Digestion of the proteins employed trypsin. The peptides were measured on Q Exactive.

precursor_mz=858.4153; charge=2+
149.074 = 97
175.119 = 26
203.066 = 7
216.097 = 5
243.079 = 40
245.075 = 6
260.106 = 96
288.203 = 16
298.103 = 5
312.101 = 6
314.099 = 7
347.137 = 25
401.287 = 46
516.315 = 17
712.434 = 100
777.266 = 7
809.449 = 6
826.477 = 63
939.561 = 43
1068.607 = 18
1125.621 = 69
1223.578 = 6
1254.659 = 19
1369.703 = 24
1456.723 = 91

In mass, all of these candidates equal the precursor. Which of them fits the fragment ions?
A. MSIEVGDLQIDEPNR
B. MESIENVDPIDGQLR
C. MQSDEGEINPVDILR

MQSDEGEINPVDILR (C).

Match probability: 0.99
Ions assigned: 175.12 y1 | 203.07 internal-SD | 216.10 internal-QS | 243.08 b2-NH3 | 245.08 internal-DE | 260.11 b2 | 288.20 y2 | 347.14 b3 | 401.29 y3 | 516.32 y4 | 712.43 y6 | 777.27 b7 | 809.45 y7-NH3 | 826.48 y7 | 939.56 y8 | 1068.61 y9 | 1125.62 y10 | 1254.66 y11 | 1369.70 y12 | 1456.72 y13